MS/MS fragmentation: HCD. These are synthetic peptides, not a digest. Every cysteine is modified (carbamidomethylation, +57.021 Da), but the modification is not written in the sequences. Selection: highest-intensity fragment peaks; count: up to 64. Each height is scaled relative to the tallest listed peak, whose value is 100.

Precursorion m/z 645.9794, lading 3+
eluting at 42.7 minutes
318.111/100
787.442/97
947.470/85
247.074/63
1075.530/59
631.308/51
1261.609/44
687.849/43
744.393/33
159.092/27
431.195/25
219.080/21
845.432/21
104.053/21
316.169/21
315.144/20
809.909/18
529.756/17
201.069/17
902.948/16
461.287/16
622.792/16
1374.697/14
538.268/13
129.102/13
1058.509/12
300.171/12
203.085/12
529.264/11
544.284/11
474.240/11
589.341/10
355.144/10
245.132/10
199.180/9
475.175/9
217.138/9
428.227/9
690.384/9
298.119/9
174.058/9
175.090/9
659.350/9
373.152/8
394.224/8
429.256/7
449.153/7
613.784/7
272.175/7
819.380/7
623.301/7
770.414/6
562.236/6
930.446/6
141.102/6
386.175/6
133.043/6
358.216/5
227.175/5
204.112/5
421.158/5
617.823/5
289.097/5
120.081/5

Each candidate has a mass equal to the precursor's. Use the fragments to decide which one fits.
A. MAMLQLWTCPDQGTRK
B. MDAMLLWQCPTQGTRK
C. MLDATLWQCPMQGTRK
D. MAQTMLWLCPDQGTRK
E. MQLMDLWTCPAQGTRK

Result: B, MDAMLLWQCPTQGTRK. Matched b and y ions: 4 for A, 21 for B, 5 for C, 4 for D and 4 for E.

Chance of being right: 99%
Identified fragments: 461.287 (y4), 589.341 (y5 +Q), 690.384 (y6 +T), 787.442 (y7 +P), 394.224 (y7^2), 947.470 (y8 +C), 474.240 (y8^2), 1075.530 (y9 +Q), 538.268 (y9^2), 1261.609 (y10 +W), 631.308 (y10^2), 1374.697 (y11 +L), 687.849 (y11^2), 744.393 (y12^2 +L), 809.909 (y13^2 +M), 845.432 (y14^2 +A), 902.948 (y15^2 +D), 247.074 (b2 +MD), 318.111 (b3 +A), 449.153 (b4 +M), 562.236 (b5 +L), 129.102 (y1-H2O), 770.414 (y7-NH3), 930.446 (y8-NH3), 1058.509 (y9-NH3), 529.264 (y9-H2O^2), 529.756 (y9-NH3^2), 622.792 (y10-NH3^2), 219.080 (a2), 421.158 (a4), 175.090 (int AM-CO), 199.180 (int LL-CO), 203.085 (int AM), 217.138 (int ML-CO), 227.175 (int LL), 245.132 (int ML), 272.175 (int LW-CO), 289.097 (int QC), 300.171 (int LW), 315.144 (int WQ), 316.169 (int AML), 358.216 (int MLL), 428.227 (int LWQ), 429.256 (int AMLL), 431.195 (int DAML), 475.175 (int WQC), 104.053 (immonium M), 133.043 (immonium C(cam)), 159.092 (immonium W)